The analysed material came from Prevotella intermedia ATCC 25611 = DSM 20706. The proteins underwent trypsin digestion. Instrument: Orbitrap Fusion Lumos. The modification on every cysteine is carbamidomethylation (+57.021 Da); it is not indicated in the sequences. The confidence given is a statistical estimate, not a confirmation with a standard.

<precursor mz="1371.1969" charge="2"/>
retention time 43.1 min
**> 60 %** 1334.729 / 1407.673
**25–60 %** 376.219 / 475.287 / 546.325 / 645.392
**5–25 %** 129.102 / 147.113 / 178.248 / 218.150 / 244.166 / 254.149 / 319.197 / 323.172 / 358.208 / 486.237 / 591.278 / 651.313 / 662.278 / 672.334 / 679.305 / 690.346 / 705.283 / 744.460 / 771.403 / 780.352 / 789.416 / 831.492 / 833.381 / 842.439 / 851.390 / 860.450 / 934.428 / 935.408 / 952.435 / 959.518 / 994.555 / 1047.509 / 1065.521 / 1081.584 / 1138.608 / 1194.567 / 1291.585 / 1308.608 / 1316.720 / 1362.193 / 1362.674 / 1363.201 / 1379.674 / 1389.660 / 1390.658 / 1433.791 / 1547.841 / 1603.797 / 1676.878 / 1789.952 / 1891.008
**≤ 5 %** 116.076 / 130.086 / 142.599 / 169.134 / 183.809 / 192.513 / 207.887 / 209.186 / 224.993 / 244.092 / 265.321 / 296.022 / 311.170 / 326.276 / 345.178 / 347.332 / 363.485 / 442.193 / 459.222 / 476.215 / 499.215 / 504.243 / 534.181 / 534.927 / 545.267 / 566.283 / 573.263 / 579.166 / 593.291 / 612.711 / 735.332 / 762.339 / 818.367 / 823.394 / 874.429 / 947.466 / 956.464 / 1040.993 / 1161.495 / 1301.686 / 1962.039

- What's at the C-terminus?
  K = lysine.

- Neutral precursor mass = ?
  With 1.00728 as the proton mass, (m/z − 1.00728) × 2 = 2740.379 Da.

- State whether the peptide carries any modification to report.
  Negative.

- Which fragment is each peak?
  1334.729 y14, 1407.673 b13, 546.325 y6, 376.219 y4, 645.392 y7, 475.287 y5, 1390.658 b13-NH3, 1308.608 b12, 851.390 b8, 679.305 b6, 1676.878 y17, 1138.608 y12, 1065.521 b10, 952.435 b9, 1194.567 b11, 831.492 y9, 1379.674 a13, 1547.841 y16, 780.352 b7, 1362.674 prec-NH3^2, 1389.660 b13-H2O, 1047.509 b10-H2O, 1316.720 y14-H2O, 129.102 y1-H2O, 744.460 y8, 1891.008 y19, 1603.797 b15, 1081.584 y11, 994.555 y10, 934.428 b9-H2O, 662.278 b6-NH3, 218.150 y2, 1362.193 prec-H2O^2, 1433.791 y15, 358.208 y4-H2O, 1789.952 y18, 319.197 y3, 1291.585 b12-NH3, 651.313 a6, 833.381 b8-H2O, 591.278 int(PVGSYS), 254.149 int(PVG), 935.408 b9-NH3, 147.113 y1, 499.215 b5-NH3, 345.178 b3, 1962.039 y20, 442.193 b4-NH3, 130.086 y1-NH3, 823.394 a8, 762.339 b7-H2O, 874.429 b17^2, 311.170 int(NVP), 504.243 int(PVGSY), 459.222 b4, 244.092 int(EN)

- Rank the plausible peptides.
  KTDNGYTATIENVPVGSYSVVAVGTAK
Assignment confidence: 99%

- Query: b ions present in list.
  b3, b4, b6, b7, b8, b9, b10, b11, b12, b13, b15 and b17.